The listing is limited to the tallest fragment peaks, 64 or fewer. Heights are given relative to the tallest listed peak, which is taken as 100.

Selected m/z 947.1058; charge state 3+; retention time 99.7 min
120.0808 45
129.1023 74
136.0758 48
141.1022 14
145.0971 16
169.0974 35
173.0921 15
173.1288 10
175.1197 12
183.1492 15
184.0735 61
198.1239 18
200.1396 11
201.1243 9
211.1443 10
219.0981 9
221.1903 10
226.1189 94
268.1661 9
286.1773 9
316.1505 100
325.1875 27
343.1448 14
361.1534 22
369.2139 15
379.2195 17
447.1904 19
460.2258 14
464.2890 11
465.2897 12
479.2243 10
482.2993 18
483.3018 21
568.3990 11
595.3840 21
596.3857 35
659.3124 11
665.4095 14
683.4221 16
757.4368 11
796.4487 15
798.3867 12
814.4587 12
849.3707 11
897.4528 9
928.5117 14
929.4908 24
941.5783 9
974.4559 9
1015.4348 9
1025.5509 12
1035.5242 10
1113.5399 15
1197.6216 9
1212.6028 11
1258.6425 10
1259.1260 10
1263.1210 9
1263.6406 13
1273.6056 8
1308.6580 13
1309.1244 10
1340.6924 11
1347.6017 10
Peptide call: C[+57.0215]SIVPFDFNLDAIFNADGDLTM[+15.9949]YGK
ID confidence: 60%
Competing matches: anything else, probability 40%
Fragment annotation:
| m/z | ion |
|---|---|
| 120.08 | immonium F |
| 129.10 | y1-H2O |
| 136.08 | immonium Y |
| 343.14 | b3-H2O |
| 361.15 | b3 |
| 460.23 | b4 |
| 1015.43 | y9 |
| 1347.60 | y12 |

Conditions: Source organism: Dicentrarchus labrax. Experimental condition: material: blood serum. Proteolysis: trypsin. The instrument was Orbitrap Exploris 480.